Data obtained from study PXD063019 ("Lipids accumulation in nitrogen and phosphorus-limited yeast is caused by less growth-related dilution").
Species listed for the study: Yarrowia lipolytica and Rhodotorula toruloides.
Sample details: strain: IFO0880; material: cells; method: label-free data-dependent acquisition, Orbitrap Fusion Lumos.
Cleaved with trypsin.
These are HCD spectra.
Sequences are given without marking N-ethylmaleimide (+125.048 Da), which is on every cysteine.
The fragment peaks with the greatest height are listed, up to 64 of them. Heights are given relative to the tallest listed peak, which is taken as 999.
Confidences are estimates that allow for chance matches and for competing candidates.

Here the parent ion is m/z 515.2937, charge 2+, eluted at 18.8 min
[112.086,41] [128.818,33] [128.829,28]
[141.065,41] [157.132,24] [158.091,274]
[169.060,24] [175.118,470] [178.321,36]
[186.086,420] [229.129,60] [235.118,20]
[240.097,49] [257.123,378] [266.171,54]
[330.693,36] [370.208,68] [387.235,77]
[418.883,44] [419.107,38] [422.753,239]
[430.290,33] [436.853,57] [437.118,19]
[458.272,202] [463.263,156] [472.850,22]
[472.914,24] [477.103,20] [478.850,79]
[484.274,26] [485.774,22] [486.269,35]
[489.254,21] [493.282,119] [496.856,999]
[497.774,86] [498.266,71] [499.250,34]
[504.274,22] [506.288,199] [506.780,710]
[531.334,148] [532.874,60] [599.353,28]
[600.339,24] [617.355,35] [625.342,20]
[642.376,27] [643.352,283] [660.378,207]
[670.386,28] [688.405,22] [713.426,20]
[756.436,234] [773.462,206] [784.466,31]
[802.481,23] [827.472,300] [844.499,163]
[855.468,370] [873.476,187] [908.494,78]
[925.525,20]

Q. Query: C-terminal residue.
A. Residue: arginine (R).

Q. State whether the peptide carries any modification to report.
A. None.

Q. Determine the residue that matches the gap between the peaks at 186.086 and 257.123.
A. The step is 71.037; alanine (A) has residue mass 71.037 and matches it.

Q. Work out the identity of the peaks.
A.
p-NH3 2+	506.78
y1	175.12
b2	186.09
b3	257.12
b8	855.47
y7-NH3	827.47
y5-NH3	643.35
a2	158.09
y7 2+	422.75
y6-NH3	756.44
y5	660.38
y6	773.46
y8 2+	458.27
p-H2O 2+	506.29
y7	844.50
y4	531.33
y6 2+	387.24
b4	370.21
a3	229.13
y4 2+	266.17
b3-NH3	240.10
imm(R-NH3)	112.09
y5 2+	330.69
int ETVR	486.27
b5	499.25
y3	430.29
b2-NH3	169.06

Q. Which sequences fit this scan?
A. NAAIETVRR [0.99]

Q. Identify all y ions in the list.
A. y1, y3, y4, y5, y6, y7 and y8.

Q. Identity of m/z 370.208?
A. The peak at m/z 370.208 is b4: the first 4 residues (NAAI), charge 1+.